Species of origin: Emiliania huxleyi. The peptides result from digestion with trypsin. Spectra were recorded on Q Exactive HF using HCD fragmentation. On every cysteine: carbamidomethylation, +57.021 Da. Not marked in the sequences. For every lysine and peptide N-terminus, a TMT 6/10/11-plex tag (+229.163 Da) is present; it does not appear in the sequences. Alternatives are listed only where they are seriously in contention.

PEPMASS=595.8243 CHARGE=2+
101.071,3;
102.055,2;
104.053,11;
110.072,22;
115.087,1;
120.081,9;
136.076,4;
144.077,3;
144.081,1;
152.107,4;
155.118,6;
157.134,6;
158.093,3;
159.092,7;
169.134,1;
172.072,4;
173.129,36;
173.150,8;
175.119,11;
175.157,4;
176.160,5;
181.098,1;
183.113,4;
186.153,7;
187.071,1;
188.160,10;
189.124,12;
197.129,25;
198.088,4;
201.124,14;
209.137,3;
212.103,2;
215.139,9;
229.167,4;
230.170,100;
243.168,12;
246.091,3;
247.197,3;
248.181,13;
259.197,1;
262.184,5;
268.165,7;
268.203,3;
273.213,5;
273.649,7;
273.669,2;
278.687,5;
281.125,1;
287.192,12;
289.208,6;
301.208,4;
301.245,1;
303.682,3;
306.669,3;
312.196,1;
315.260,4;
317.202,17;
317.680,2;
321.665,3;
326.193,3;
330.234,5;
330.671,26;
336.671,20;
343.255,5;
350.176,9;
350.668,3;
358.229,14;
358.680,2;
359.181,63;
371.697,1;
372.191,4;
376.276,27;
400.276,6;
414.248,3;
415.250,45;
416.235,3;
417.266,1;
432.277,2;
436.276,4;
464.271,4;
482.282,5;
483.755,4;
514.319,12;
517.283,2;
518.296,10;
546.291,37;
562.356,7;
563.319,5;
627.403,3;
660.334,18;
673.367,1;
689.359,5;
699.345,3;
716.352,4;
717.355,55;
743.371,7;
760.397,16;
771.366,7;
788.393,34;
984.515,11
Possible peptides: {"GAGMNGALTVA": "high"}
Elemental formula: C47[13C]4H88N13[15N]O16S
Error: +1.0 ppm
Intensity explained: 41%
Protein: Blue (type 1) copper domain-containing protein (EMIHUDRAFT_417113, R1B8S7)
Residues: 67-77
Protein's organism: Emiliania huxleyi
Stretches of unproven order: L8-T9, V10-A11
Annotated peaks:
- 230.170: cleaved tag
- 717.355: b6
- 415.250: b3
- 546.291: b4
- 788.393: b7
- 660.334: b5
- 760.397: a7
- 358.229: b2
- 189.124: y2
- 287.192: b1
- 984.515: b9-H2O
- 104.053: Imm-M
- 518.296: a4
- 771.366: b7-NH3
- 689.359: a6
- 330.234: a2
- 699.345: b6-H2O
- 259.197: a1